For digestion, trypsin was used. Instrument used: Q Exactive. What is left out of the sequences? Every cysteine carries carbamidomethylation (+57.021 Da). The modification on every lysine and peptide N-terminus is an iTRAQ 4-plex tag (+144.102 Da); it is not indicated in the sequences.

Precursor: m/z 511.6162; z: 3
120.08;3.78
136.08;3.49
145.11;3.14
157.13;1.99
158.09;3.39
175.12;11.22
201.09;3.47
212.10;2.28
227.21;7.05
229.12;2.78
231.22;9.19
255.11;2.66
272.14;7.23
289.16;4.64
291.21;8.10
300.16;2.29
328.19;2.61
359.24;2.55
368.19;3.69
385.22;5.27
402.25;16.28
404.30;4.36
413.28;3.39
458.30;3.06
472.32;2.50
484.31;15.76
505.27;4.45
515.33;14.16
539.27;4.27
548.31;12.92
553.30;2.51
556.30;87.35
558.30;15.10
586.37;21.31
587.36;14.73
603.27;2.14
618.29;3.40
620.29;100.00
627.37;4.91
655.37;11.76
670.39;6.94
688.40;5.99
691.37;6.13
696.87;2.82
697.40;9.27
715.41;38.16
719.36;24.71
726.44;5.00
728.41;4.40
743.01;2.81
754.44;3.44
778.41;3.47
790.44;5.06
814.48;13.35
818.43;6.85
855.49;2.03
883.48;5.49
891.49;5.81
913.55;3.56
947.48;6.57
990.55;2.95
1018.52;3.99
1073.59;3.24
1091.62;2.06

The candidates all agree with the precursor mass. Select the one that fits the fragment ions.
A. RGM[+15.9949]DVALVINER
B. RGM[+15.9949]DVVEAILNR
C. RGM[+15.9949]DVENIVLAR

The answer is B, RGM[+15.9949]DVVEAILNR.

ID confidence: confident
Explained peaks:
mz,ion
145.11,intact tag
158.09,y(1)-17
175.12,y(1)
201.09,int. EA
229.12,int. VE
272.14,y(2)-17
289.16,y(2)
300.16,int. VEA
328.19,int. VVE
385.22,y(3)-17
402.25,y(3)
505.27,b(3)
515.33,y(4)
556.30,b(4)-64
586.37,y(5)
603.27,b(4)-17
620.29,b(4)
655.37,b(5)-64
691.37,a(5)
697.40,y(6)-18
715.41,y(6)
719.36,b(5)
754.44,b(6)-64
790.44,a(6)
814.48,y(7)
818.43,b(6)
883.48,b(7)-64
913.55,y(8)
947.48,b(7)
1018.52,b(8)